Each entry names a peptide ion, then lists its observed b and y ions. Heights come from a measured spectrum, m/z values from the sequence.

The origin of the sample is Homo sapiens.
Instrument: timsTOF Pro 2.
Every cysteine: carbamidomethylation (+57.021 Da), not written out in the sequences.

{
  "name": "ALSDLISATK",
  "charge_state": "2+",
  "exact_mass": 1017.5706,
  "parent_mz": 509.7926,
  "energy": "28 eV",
  "mz": [834.457, 747.425, 519.314, 319.198, 700.388, 406.230, 632.398, 387.187, 947.541, 248.160, 272.160, 500.271, 872.472, 613.356, 771.425],
  "intensity": [100, 20, 15, 11, 9, 9, 9, 8, 7, 7, 5, 5, 4, 4, 3],
  "ion": ["y8", "y7", "y5", "y3", "b7", "y4", "y6", "b4", "y9", "y2", "b3", "b5", "b9", "b6", "b8"]
}

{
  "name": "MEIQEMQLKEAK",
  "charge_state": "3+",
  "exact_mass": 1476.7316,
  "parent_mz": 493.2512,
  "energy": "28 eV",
  "mz": [673.853, 609.332, 631.276, 976.513, 552.790, 488.760, 261.090, 762.316, 716.430, 588.372, 1104.572, 475.287, 847.471, 218.150, 502.233, 424.239, 890.375],
  "intensity": [100, 54, 46, 43, 35, 33, 33, 26, 25, 23, 20, 16, 15, 10, 9, 9, 4],
  "ion": ["y11 2+", "y10 2+", "b5", "y8", "y9 2+", "y8 2+", "b2", "b6", "y6", "y5", "y9", "y4", "y7", "y2", "b4", "y7 2+", "b7"]
}

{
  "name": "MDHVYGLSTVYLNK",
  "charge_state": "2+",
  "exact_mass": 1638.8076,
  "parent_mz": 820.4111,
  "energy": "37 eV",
  "mz": [537.303, 483.202, 1256.688, 816.371, 1379.666, 824.451, 937.535, 247.075, 384.134, 994.557, 1157.620, 646.265, 903.403, 1103.519, 636.372],
  "intensity": [100, 81, 63, 45, 44, 42, 40, 35, 35, 34, 33, 32, 31, 29, 21],
  "ion": ["y4", "b4", "y11", "b7", "b12", "y7", "y8", "b2", "b3", "y9", "y10", "b5", "b8", "b10", "y5"]
}

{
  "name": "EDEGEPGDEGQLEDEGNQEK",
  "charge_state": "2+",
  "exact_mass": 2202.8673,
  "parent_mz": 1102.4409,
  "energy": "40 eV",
  "mz": [404.214, 948.391, 958.327, 819.348, 560.183, 1246.555, 1061.475],
  "intensity": [100, 78, 73, 53, 37, 27, 16],
  "ion": ["y3", "y8", "b9", "y7", "b5", "y11", "y9"]
}

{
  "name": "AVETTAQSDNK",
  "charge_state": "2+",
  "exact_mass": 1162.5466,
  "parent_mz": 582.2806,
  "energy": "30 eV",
  "mz": [993.448, 864.406, 662.310, 763.358, 300.155, 502.251, 401.203, 261.156, 701.346, 376.183, 1017.448, 573.288, 591.273, 788.378, 463.215],
  "intensity": [100, 93, 75, 56, 40, 33, 30, 29, 23, 22, 17, 12, 11, 9, 5],
  "ion": ["y9", "y8", "y6", "y7", "b3", "b5", "b4", "y2", "b7", "y3", "b10", "b6", "y5", "b8", "y4"]
}

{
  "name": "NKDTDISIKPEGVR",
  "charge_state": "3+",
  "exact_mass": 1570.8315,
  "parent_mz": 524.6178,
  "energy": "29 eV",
  "mz": [557.304, 607.841, 774.363, 885.515, 665.354, 685.399, 574.247, 331.209, 499.803, 729.402, 343.203, 798.483, 279.156, 557.317, 274.187, 460.251, 887.447, 358.172, 443.261, 459.220, 444.227, 1214.674, 1113.626, 998.599, 687.331, 1015.542],
  "intensity": [100, 54, 50, 44, 42, 32, 31, 27, 23, 21, 17, 16, 15, 14, 14, 13, 10, 10, 9, 8, 5, 4, 4, 4, 2, 2],
  "ion": ["y5", "y11 2+", "b7", "y8", "y12 2+", "y6", "b5", "y3", "y9 2+", "y13 2+", "y6 2+", "y7", "y5 2+", "y10 2+", "y2", "y4", "b8", "b3", "y8 2+", "b4", "b8 2+", "y11", "y10", "y9", "b6", "b9"]
}

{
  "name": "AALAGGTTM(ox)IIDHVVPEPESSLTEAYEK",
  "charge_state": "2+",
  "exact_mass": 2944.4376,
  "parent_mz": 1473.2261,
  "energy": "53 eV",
  "mz": [510.256, 740.346, 1578.753, 439.219, 1677.822, 1016.544, 1027.494],
  "intensity": [100, 72, 68, 66, 55, 43, 40],
  "ion": ["y4", "y6", "y14", "y3", "y15", "b11", "y9"]
}

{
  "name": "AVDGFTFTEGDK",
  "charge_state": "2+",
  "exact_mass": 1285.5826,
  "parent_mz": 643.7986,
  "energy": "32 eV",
  "mz": [1116.484, 797.368, 696.320, 1001.457, 448.204, 490.230, 319.161, 549.251, 286.140, 944.436, 591.277, 343.161, 968.436, 738.346, 839.393],
  "intensity": [100, 72, 47, 46, 34, 33, 32, 31, 29, 28, 28, 27, 21, 5, 5],
  "ion": ["y10", "y7", "y6", "y9", "y4", "b5", "y3", "y5", "b3", "y8", "b6", "b4", "b9", "b7", "b8"]
}